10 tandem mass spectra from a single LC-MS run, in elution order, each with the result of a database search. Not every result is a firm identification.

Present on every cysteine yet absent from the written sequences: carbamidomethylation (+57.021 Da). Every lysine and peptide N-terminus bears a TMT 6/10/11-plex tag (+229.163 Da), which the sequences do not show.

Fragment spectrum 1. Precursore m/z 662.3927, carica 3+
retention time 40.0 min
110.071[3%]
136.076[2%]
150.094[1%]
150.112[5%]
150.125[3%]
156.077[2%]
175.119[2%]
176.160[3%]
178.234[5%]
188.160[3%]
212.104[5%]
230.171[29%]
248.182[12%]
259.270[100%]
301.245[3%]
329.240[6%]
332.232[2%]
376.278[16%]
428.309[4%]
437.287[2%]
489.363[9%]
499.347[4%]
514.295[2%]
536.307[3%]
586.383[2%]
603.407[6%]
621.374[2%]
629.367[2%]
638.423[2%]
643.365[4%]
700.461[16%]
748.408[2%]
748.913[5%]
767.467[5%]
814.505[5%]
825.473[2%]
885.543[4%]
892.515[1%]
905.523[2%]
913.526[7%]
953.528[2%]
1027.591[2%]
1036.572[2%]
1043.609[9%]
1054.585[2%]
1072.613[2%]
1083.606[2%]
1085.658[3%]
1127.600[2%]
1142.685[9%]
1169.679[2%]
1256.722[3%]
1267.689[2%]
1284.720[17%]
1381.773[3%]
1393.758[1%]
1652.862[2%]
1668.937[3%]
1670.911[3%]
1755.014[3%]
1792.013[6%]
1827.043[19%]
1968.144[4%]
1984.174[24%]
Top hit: VVAREEGTVNPNLK via the M+1 peak
Confidence: confident, 99%
Peak labels:
110.071[3%] ?
136.076[2%] ?
150.094[1%] ?
150.112[5%] ?
150.125[3%] ?
156.077[2%] ?
175.119[2%] ?
176.160[3%] ?
178.234[5%] ?
188.160[3%] ?
212.104[5%] ?
230.171[29%] cleaved tag
248.182[12%] ?
259.270[100%] ?
301.245[3%] a1
329.240[6%] b1
332.232[2%] ?
376.278[16%] y1
428.309[4%] b2
437.287[2%] ?
489.363[9%] y2
499.347[4%] b3
514.295[2%] ?
536.307[3%] b8^2
586.383[2%] y3-NH3
603.407[6%] y3
621.374[2%] ?
629.367[2%] ?
638.423[2%] b4-NH3
643.365[4%] ?
700.461[16%] y4
748.408[2%] b12^2
748.913[5%] b12^2 M+1
767.467[5%] b5-NH3
814.505[5%] y5
825.473[2%] ?
885.543[4%] ?
892.515[1%] ?
905.523[2%] ?
913.526[7%] ?
953.528[2%] b7-NH3
1027.591[2%] ?
1036.572[2%] ?
1043.609[9%] ?
1054.585[2%] b8-NH3
1072.613[2%] ?
1083.606[2%] ?
1085.658[3%] ?
1127.600[2%] ?
1142.685[9%] ?
1169.679[2%] ?
1256.722[3%] a10
1267.689[2%] b10-NH3
1284.720[17%] b10
1381.773[3%] b11
1393.758[1%] ?
1652.862[2%] ?
1668.937[3%] ?
1670.911[3%] ?
1755.014[3%] ?
1792.013[6%] ?
1827.043[19%] ?
1968.144[4%] ?
1984.174[24%] prec

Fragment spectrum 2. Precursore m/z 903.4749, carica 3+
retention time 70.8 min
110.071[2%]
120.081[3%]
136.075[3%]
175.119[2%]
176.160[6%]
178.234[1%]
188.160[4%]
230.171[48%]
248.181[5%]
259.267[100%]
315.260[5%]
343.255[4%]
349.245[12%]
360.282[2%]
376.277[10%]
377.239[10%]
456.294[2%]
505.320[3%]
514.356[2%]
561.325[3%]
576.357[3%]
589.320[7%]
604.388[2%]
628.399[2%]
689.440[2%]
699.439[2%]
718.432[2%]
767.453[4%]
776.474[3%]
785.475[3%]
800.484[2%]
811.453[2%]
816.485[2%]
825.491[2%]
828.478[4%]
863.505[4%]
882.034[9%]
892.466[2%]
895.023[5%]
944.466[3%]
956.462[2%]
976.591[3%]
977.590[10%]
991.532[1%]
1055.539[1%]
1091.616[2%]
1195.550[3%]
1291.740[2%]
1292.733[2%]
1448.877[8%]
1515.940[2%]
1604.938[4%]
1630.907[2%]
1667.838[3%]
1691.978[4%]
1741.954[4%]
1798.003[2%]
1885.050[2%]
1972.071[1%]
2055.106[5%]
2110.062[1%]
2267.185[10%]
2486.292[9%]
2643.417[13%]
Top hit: FPDM(ox)SSAYDKDLSSLAEK via the M+1 peak
Confidence: confident, 99%
Peak labels:
110.071[2%] ?
120.081[3%] immonium F
136.075[3%] immonium Y
175.119[2%] ?
176.160[6%] ?
178.234[1%] ?
188.160[4%] ?
230.171[48%] cleaved tag
248.181[5%] ?
259.267[100%] ?
315.260[5%] ?
343.255[4%] ?
349.245[12%] a1
360.282[2%] ?
376.277[10%] y1
377.239[10%] b1
456.294[2%] ?
505.320[3%] y2
514.356[2%] ?
561.325[3%] a3
576.357[3%] y3
589.320[7%] b3
604.388[2%] ?
628.399[2%] ?
689.440[2%] y4
699.439[2%] ?
718.432[2%] ?
767.453[4%] ?
776.474[3%] y5
785.475[3%] ?
800.484[2%] ?
811.453[2%] ?
816.485[2%] ?
825.491[2%] ?
828.478[4%] ?
863.505[4%] y6
882.034[9%] ?
892.466[2%] ?
895.023[5%] ?
944.466[3%] ?
956.462[2%] ?
976.591[3%] y7
977.590[10%] y7 M+1
991.532[1%] ?
1055.539[1%] ?
1091.616[2%] y8
1195.550[3%] b9-CH4SO
1291.740[2%] ?
1292.733[2%] ?
1448.877[8%] y9
1515.940[2%] ?
1604.938[4%] ?
1630.907[2%] ?
1667.838[3%] b11-CH4SO
1691.978[4%] ?
1741.954[4%] ?
1798.003[2%] y12
1885.050[2%] y13
1972.071[1%] y14
2055.106[5%] y15-CH4SO
2110.062[1%] ?
2267.185[10%] y17-CH4SO
2486.292[9%] ?
2643.417[13%] ?

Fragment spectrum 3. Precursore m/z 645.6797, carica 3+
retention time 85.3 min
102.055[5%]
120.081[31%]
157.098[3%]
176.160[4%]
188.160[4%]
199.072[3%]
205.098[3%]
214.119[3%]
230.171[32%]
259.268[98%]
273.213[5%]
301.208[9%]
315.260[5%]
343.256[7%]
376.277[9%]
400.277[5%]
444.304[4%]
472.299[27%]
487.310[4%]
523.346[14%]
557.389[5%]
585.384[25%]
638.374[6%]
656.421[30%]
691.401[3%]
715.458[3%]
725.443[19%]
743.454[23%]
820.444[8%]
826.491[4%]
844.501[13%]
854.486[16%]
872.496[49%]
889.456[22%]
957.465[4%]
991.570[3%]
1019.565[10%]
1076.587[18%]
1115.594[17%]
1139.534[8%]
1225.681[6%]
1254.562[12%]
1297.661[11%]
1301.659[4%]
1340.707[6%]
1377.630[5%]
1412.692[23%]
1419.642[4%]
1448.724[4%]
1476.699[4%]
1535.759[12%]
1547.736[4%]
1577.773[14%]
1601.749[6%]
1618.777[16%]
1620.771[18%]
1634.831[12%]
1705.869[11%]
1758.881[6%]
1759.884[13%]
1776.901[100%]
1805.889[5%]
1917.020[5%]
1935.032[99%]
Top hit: AVSFGEVLQDDFK with a sodium ion in place of a proton (+21.982 Da); the site is not settled
Confidence: fairly confident, 90%
Peak labels:
102.055[5%] immonium E
120.081[31%] immonium F
157.098[3%] ?
176.160[4%] ?
188.160[4%] ?
199.072[3%] ?
205.098[3%] ?
214.119[3%] ?
230.171[32%] cleaved tag
259.268[98%] ?
273.213[5%] a1
301.208[9%] b1
315.260[5%] ?
343.256[7%] ?
376.277[9%] y1
400.277[5%] b2
444.304[4%] ?
472.299[27%] ?
487.310[4%] b3
523.346[14%] y2
557.389[5%] ?
585.384[25%] ?
638.374[6%] y3
656.421[30%] ?
691.401[3%] b5
715.458[3%] ?
725.443[19%] ?
743.454[23%] ?
820.444[8%] b6
826.491[4%] ?
844.501[13%] ?
854.486[16%] ?
872.496[49%] ?
889.456[22%] ?
957.465[4%] ?
991.570[3%] ?
1019.565[10%] ?
1076.587[18%] ?
1115.594[17%] y7
1139.534[8%] ?
1225.681[6%] ?
1254.562[12%] ?
1297.661[11%] b10
1301.659[4%] y9
1340.707[6%] ?
1377.630[5%] ?
1412.692[23%] b11
1419.642[4%] ?
1448.724[4%] y10
1476.699[4%] ?
1535.759[12%] y11
1547.736[4%] ?
1577.773[14%] ?
1601.749[6%] ?
1618.777[16%] ?
1620.771[18%] ?
1634.831[12%] y12
1705.869[11%] ?
1758.881[6%] ?
1759.884[13%] ?
1776.901[100%] ?
1805.889[5%] ?
1917.020[5%] ?
1935.032[99%] prec

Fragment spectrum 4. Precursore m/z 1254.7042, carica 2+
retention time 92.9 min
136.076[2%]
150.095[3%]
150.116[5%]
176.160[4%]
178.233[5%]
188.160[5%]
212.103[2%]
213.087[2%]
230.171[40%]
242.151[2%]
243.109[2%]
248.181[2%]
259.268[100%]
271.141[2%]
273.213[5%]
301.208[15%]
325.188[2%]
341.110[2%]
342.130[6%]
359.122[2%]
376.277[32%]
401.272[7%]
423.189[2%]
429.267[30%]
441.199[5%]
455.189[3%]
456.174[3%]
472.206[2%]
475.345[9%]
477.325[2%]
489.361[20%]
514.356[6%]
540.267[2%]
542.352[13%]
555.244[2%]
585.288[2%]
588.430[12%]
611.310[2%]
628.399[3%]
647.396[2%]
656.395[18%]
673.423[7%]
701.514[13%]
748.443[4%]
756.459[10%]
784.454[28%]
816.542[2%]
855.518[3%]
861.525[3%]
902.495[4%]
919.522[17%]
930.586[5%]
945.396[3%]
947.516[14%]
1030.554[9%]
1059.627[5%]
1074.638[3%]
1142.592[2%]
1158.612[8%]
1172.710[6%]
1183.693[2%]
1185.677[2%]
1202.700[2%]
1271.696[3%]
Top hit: AQLNQYM(ox)QLIENDIVLK via the M+1 peak
Confidence: confident, 99%
Peak labels:
136.076[2%] immonium Y
150.095[3%] ?
150.116[5%] ?
176.160[4%] ?
178.233[5%] ?
188.160[5%] ?
212.103[2%] ?
213.087[2%] ?
230.171[40%] cleaved tag
242.151[2%] int. QL
243.109[2%] int. NQ
248.181[2%] ?
259.268[100%] ?
271.141[2%] ?
273.213[5%] a1
301.208[15%] b1
325.188[2%] ?
341.110[2%] int. END-H2O
342.130[6%] ?
359.122[2%] int. END
376.277[32%] y1
401.272[7%] a2
423.189[2%] ?
429.267[30%] b2
441.199[5%] ?
455.189[3%] ?
456.174[3%] ?
472.206[2%] int. IEND
475.345[9%] ?
477.325[2%] ?
489.361[20%] y2
514.356[6%] a3
540.267[2%] ?
542.352[13%] b3
555.244[2%] ?
585.288[2%] ?
588.430[12%] y3
611.310[2%] ?
628.399[3%] a4
647.396[2%] ?
656.395[18%] b4
673.423[7%] ?
701.514[13%] y4
748.443[4%] ?
756.459[10%] a5
784.454[28%] b5
816.542[2%] y5
855.518[3%] ?
861.525[3%] ?
902.495[4%] ?
919.522[17%] a6
930.586[5%] y6
945.396[3%] ?
947.516[14%] b6
1030.554[9%] b7-CH4SO
1059.627[5%] y7
1074.638[3%] ?
1142.592[2%] ?
1158.612[8%] b8-CH4SO
1172.710[6%] y8
1183.693[2%] ?
1185.677[2%] ?
1202.700[2%] ?
1271.696[3%] b9-CH4SO

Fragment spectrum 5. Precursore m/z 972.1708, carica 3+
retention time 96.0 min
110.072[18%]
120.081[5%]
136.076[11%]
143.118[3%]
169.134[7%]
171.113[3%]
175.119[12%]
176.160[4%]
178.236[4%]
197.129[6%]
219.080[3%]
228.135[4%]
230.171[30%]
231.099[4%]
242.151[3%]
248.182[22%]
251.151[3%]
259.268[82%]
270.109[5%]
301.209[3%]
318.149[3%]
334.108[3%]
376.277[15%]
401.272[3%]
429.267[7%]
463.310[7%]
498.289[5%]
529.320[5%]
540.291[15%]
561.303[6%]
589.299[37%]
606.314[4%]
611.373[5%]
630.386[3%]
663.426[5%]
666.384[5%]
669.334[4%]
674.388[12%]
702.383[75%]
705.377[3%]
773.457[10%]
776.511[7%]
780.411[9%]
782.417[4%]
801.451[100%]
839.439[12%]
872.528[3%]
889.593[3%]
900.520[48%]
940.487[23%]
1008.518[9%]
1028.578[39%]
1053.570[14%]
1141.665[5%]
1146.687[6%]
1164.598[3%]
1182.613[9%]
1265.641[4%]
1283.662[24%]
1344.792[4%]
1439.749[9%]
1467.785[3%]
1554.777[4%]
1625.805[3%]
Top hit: AGACLVVAGLM(ox)ADGVTEITGLEHIDR via the M+1 peak
Confidence: confident, 99%
Peak labels:
110.072[18%] immonium H
120.081[5%] ?
136.076[11%] ?
143.118[3%] int. VA-CO
169.134[7%] ?
171.113[3%] int. VA
175.119[12%] y1
176.160[4%] ?
178.236[4%] ?
197.129[6%] ?
219.080[3%] int. M(ox)A
228.135[4%] int. VAG
230.171[30%] cleaved tag
231.099[4%] int. TE
242.151[3%] int. AGL
248.182[22%] ?
251.151[3%] int. HI
259.268[82%] ?
270.109[5%] ?
301.209[3%] b1
318.149[3%] int. GLM(ox)
334.108[3%] int. M(ox)AD
376.277[15%] ?
401.272[3%] a3
429.267[7%] b3
463.310[7%] ?
498.289[5%] ?
529.320[5%] ?
540.291[15%] y4
561.303[6%] a4
589.299[37%] b4
606.314[4%] ?
611.373[5%] ?
630.386[3%] ?
663.426[5%] ?
666.384[5%] ?
669.334[4%] y5
674.388[12%] a5
702.383[75%] b5
705.377[3%] ?
773.457[10%] a6
776.511[7%] ?
780.411[9%] ?
782.417[4%] y6
801.451[100%] b6
839.439[12%] y7
872.528[3%] a7
889.593[3%] ?
900.520[48%] b7
940.487[23%] y8
1008.518[9%] ?
1028.578[39%] b9
1053.570[14%] y9
1141.665[5%] b10
1146.687[6%] ?
1164.598[3%] y10-H2O
1182.613[9%] y10
1265.641[4%] y11-H2O
1283.662[24%] y11
1344.792[4%] ?
1439.749[9%] y13
1467.785[3%] b14-CH4SO
1554.777[4%] y14
1625.805[3%] y15

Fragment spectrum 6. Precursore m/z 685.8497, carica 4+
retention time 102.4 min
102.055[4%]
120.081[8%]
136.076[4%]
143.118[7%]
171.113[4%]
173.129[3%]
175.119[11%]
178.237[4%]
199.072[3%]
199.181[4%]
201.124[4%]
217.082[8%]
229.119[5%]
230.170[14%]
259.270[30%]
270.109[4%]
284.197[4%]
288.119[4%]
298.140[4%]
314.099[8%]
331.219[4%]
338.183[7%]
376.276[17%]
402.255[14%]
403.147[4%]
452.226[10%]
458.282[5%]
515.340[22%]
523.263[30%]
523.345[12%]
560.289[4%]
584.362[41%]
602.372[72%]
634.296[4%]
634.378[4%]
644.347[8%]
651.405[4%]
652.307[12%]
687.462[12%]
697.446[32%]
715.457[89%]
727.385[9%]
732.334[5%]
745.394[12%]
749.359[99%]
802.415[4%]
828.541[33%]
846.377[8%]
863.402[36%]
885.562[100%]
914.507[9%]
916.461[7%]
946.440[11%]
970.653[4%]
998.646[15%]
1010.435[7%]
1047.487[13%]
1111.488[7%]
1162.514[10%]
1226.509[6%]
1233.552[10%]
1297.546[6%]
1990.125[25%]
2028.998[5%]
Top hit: TAISLLGLLDSEADTM(ox)NPEANYR via the M+1 peak
Confidence: confident, 99%
Peak labels:
102.055[4%] immonium E
120.081[8%] ?
136.076[4%] immonium Y
143.118[7%] int. LG-CO
171.113[4%] int. LG
173.129[3%] int. IS-CO
175.119[11%] y1
178.237[4%] ?
199.072[3%] int. SE-H2O
199.181[4%] ?
201.124[4%] int. IS
217.082[8%] int. SE
229.119[5%] int. LD
230.170[14%] cleaved tag
259.270[30%] ?
270.109[4%] int. SEA-H2O
284.197[4%] int. LLG
288.119[4%] int. SEA
298.140[4%] int. PEA
314.099[8%] ?
331.219[4%] b1
338.183[7%] y2
376.276[17%] ?
402.255[14%] b2
403.147[4%] int. DSEA
452.226[10%] y3
458.282[5%] ?
515.340[22%] b3
523.263[30%] y4
523.345[12%] ?
560.289[4%] ?
584.362[41%] b4-H2O
602.372[72%] b4
634.296[4%] y5-H2O
634.378[4%] ?
644.347[8%] ?
651.405[4%] ?
652.307[12%] y5
687.462[12%] a5
697.446[32%] b5-H2O
715.457[89%] b5
727.385[9%] ?
732.334[5%] y6-NH3
745.394[12%] ?
749.359[99%] y6
802.415[4%] ?
828.541[33%] b6
846.377[8%] y7-NH3
863.402[36%] y7
885.562[100%] b7
914.507[9%] ?
916.461[7%] ?
946.440[11%] y8-CH4SO
970.653[4%] a8
998.646[15%] b8
1010.435[7%] y8
1047.487[13%] y9-CH4SO
1111.488[7%] y9
1162.514[10%] y10-CH4SO
1226.509[6%] y10
1233.552[10%] y11-CH4SO
1297.546[6%] y11
1990.125[25%] ?
2028.998[5%] ?

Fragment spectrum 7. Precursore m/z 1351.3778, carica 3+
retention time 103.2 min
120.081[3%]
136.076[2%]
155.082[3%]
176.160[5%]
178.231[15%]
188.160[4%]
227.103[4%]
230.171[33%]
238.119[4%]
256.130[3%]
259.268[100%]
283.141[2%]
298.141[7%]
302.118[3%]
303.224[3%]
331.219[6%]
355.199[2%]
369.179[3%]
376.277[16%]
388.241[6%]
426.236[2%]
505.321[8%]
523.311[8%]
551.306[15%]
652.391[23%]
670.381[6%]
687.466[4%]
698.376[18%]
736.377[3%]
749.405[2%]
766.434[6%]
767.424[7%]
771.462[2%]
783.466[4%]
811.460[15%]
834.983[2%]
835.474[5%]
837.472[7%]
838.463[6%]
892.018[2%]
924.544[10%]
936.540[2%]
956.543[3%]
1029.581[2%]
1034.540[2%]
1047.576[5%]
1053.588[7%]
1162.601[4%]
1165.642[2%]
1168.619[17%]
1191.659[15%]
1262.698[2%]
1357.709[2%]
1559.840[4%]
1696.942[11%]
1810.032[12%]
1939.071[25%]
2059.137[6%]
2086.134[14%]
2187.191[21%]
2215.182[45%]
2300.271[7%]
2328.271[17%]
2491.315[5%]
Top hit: TGYFLLEDGNKIEFELYPEAAPGTVANFEK via the M+2 peak
Confidence: confident, 99%
Peak labels:
120.081[3%] immonium F
136.076[2%] immonium Y
155.082[3%] int. PG
176.160[5%] ?
178.231[15%] ?
188.160[4%] ?
227.103[4%] int. PE
230.171[33%] cleaved tag
238.119[4%] int. PGT-H2O
256.130[3%] int. PGT
259.268[100%] ?
283.141[2%] ?
298.141[7%] int. PEA
302.118[3%] ?
303.224[3%] a1
331.219[6%] b1
355.199[2%] int. PGTV
369.179[3%] int. PEAA
376.277[16%] y1
388.241[6%] b2
426.236[2%] int. PGTVA
505.321[8%] y2
523.311[8%] a3
551.306[15%] b3
652.391[23%] y3
670.381[6%] a4
687.466[4%] ?
698.376[18%] b4
736.377[3%] ?
749.405[2%] y4-NH3
766.434[6%] y4
767.424[7%] ?
771.462[2%] ?
783.466[4%] a5
811.460[15%] b5
834.983[2%] ?
835.474[5%] ?
837.472[7%] y5
838.463[6%] ?
892.018[2%] ?
924.544[10%] b6
936.540[2%] y6
956.543[3%] ?
1029.581[2%] ?
1034.540[2%] ?
1047.576[5%] ?
1053.588[7%] b7
1162.601[4%] ?
1165.642[2%] ?
1168.619[17%] b8
1191.659[15%] y9
1262.698[2%] y10
1357.709[2%] ?
1559.840[4%] y13
1696.942[11%] b11
1810.032[12%] b12
1939.071[25%] b13
2059.137[6%] ?
2086.134[14%] b14
2187.191[21%] a15
2215.182[45%] b15
2300.271[7%] a16
2328.271[17%] b16
2491.315[5%] b17

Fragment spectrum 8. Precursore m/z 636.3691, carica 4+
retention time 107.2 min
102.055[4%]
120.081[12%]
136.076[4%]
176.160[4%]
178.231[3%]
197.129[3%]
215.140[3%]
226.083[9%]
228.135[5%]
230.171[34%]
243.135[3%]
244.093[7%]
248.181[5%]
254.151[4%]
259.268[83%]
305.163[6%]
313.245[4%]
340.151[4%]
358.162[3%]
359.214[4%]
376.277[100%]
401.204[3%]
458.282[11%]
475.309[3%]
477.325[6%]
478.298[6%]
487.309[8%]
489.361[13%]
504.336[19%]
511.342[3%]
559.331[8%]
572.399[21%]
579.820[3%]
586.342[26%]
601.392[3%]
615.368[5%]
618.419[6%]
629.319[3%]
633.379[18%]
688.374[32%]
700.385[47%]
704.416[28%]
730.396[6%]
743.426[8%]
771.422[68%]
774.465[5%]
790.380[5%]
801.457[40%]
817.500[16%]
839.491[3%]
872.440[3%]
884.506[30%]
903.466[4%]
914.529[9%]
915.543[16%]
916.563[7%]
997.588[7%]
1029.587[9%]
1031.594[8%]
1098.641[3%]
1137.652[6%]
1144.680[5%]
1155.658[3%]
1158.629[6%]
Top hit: EVQNAILTGIELDVLAEQK via the M+1 peak
Confidence: confident, 99%
Peak labels:
102.055[4%] immonium E
120.081[12%] ?
136.076[4%] ?
176.160[4%] ?
178.231[3%] ?
197.129[3%] int. LT-H2O
215.140[3%] int. LT
226.083[9%] ?
228.135[5%] int. VQ
230.171[34%] cleaved tag
243.135[3%] int. IE
244.093[7%] ?
248.181[5%] ?
254.151[4%] ?
259.268[83%] ?
305.163[6%] ?
313.245[4%] ?
340.151[4%] int. ELD-H2O
358.162[3%] int. ELD
359.214[4%] b1
376.277[100%] y1
401.204[3%] int. TGIE
458.282[11%] b2
475.309[3%] ?
477.325[6%] ?
478.298[6%] ?
487.309[8%] y2-NH3
489.361[13%] ?
504.336[19%] y2
511.342[3%] ?
559.331[8%] ?
572.399[21%] ?
579.820[3%] ?
586.342[26%] b3
601.392[3%] ?
615.368[5%] y3-H2O
618.419[6%] ?
629.319[3%] ?
633.379[18%] y3
688.374[32%] ?
700.385[47%] b4
704.416[28%] y4
730.396[6%] ?
743.426[8%] a5
771.422[68%] b5
774.465[5%] ?
790.380[5%] ?
801.457[40%] ?
817.500[16%] y5
839.491[3%] ?
872.440[3%] ?
884.506[30%] b6
903.466[4%] ?
914.529[9%] ?
915.543[16%] ?
916.563[7%] y6
997.588[7%] b7
1029.587[9%] ?
1031.594[8%] y7
1098.641[3%] b8
1137.652[6%] b9-H2O
1144.680[5%] y8
1155.658[3%] b9
1158.629[6%] ?

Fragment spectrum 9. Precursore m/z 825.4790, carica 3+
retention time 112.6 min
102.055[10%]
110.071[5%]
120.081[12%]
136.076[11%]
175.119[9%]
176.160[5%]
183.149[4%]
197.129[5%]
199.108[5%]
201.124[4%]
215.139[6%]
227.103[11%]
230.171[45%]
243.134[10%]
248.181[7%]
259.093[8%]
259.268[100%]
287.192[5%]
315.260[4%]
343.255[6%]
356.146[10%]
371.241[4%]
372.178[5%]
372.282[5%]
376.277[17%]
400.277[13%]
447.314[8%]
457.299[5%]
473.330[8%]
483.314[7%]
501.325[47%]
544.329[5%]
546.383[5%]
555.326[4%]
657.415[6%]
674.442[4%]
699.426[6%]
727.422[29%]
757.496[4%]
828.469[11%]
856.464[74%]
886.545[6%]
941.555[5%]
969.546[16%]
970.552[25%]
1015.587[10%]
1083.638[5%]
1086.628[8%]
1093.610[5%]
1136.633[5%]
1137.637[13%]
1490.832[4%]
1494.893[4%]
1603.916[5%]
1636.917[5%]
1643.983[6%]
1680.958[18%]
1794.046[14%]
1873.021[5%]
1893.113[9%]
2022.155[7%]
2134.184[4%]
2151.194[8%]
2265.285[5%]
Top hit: LISITEEAVSELDGIQVAK via the M+1 peak
Confidence: fairly confident, 90%
Peak labels:
102.055[10%] immonium E
110.071[5%] ?
120.081[12%] ?
136.076[11%] ?
175.119[9%] ?
176.160[5%] ?
183.149[4%] ?
197.129[5%] ?
199.108[5%] ?
201.124[4%] ?
215.139[6%] ?
227.103[11%] ?
230.171[45%] cleaved tag
243.134[10%] ?
248.181[7%] ?
259.093[8%] ?
259.268[100%] ?
287.192[5%] ?
315.260[4%] a1
343.255[6%] b1
356.146[10%] ?
371.241[4%] ?
372.178[5%] ?
372.282[5%] ?
376.277[17%] y1
400.277[13%] ?
447.314[8%] y2
457.299[5%] ?
473.330[8%] ?
483.314[7%] ?
501.325[47%] ?
544.329[5%] ?
546.383[5%] y3
555.326[4%] ?
657.415[6%] y4-NH3
674.442[4%] y4
699.426[6%] ?
727.422[29%] ?
757.496[4%] ?
828.469[11%] ?
856.464[74%] ?
886.545[6%] b6
941.555[5%] ?
969.546[16%] ?
970.552[25%] ?
1015.587[10%] b7
1083.638[5%] ?
1086.628[8%] b8
1093.610[5%] ?
1136.633[5%] ?
1137.637[13%] ?
1490.832[4%] ?
1494.893[4%] ?
1603.916[5%] ?
1636.917[5%] ?
1643.983[6%] ?
1680.958[18%] ?
1794.046[14%] ?
1873.021[5%] ?
1893.113[9%] ?
2022.155[7%] ?
2134.184[4%] ?
2151.194[8%] ?
2265.285[5%] ?

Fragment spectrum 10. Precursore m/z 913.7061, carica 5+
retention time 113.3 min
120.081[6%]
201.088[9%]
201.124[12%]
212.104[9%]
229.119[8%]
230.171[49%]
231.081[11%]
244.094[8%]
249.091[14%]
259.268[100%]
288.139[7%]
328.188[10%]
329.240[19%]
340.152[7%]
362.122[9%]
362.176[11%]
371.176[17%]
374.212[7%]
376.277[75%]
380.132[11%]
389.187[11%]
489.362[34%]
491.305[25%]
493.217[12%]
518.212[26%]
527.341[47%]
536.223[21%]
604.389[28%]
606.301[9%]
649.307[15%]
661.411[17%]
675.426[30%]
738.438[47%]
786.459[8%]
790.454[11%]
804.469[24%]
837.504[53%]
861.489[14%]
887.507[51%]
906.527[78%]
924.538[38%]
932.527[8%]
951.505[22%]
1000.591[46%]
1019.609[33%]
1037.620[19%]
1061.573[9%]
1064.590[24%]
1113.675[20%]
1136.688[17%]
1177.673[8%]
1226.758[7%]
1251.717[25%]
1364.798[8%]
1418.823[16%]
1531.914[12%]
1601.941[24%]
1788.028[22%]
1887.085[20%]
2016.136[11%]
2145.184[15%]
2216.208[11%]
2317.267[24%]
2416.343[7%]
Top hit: VPTPNVSLVDLVAELNQEVTAEEVNAALKEAAEGDLK via the M+1 peak
Confidence: leaning, 80%
Next best: VPTPNVSLVDLVAELN(deam)QEVTAEEVNAALKEAAEGDLK - doubtful, 15%
Either deamidation, or the instrument picked a heavier isotope.
Peak labels, taking the likeliest candidate:
120.081[6%] ?
201.088[9%] int. AE
201.124[12%] int. SL
212.104[9%] int. PN
229.119[8%] int. DL
230.171[49%] cleaved tag
231.081[11%] ?
244.094[8%] ?
249.091[14%] ?
259.268[100%] ?
288.139[7%] ?
328.188[10%] int. LVD
329.240[19%] b1
340.152[7%] ?
362.122[9%] ?
362.176[11%] ?
371.176[17%] ?
374.212[7%] ?
376.277[75%] y1
380.132[11%] ?
389.187[11%] ?
489.362[34%] y2
491.305[25%] ?
493.217[12%] ?
518.212[26%] ?
527.341[47%] b3
536.223[21%] ?
604.389[28%] y3
606.301[9%] ?
649.307[15%] ?
661.411[17%] y4
675.426[30%] ?
738.438[47%] b5
786.459[8%] ?
790.454[11%] y5
804.469[24%] ?
837.504[53%] b6
861.489[14%] y6
887.507[51%] ?
906.527[78%] b7-H2O
924.538[38%] b7
932.527[8%] y7
951.505[22%] ?
1000.591[46%] ?
1019.609[33%] b8-H2O
1037.620[19%] b8
1061.573[9%] y8
1064.590[24%] y16-NH3^2
1113.675[20%] ?
1136.688[17%] b9
1177.673[8%] ?
1226.758[7%] ?
1251.717[25%] b10
1364.798[8%] b11
1418.823[16%] y9
1531.914[12%] y10
1601.941[24%] ?
1788.028[22%] y13
1887.085[20%] y14
2016.136[11%] y15
2145.184[15%] y16
2216.208[11%] y17
2317.267[24%] y18
2416.343[7%] y19

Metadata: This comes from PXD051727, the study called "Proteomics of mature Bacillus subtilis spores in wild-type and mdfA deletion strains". Species sampled: Bacillus subtilis PY79. Sample details: strain: PY79; material: mature spores; extract: high pH reversed-phase peptide fraction; fraction: 4. enzyme=trypsin. Instrument used: Orbitrap Fusion.